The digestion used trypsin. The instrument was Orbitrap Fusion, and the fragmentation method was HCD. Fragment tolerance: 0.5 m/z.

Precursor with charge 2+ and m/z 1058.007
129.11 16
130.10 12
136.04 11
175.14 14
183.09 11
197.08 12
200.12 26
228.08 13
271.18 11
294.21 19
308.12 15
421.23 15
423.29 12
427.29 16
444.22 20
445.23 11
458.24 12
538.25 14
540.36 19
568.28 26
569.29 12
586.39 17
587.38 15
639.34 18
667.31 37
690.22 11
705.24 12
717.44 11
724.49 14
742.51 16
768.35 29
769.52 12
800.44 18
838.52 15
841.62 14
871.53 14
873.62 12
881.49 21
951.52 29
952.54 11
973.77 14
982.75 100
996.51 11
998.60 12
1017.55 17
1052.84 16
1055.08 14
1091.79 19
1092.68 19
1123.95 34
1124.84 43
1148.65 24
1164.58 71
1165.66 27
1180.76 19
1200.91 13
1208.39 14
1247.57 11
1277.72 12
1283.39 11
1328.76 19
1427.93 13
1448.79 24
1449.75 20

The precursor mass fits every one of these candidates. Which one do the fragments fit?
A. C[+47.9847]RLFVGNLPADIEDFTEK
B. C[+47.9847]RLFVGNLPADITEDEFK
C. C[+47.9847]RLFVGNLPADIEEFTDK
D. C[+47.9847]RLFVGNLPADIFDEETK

Answer: B
Totals of matched b and y ions: 15 for A, 18 for B, 15 for C and 15 for D.

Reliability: 0.90
Fragment matches: 129.11 y1-H2O | 294.21 y2 | 308.12 b2 | 421.23 b3 | 423.29 y3 | 538.25 y4 | 540.36 a4 | 568.28 b4 | 569.29 b4 isotope | 639.34 a5 or y11^2+ | 667.31 y5 or b5 | 724.49 b6 | 768.35 y6 | 769.52 y6 isotope | 838.52 b7 | 881.49 y7 | 951.52 b8 | 952.54 b8 isotope | 982.75 y17^2+ | 996.51 y8 | 1164.58 y10 | 1165.66 y10 isotope | 1277.72 y11 | 1448.79 b13 or y13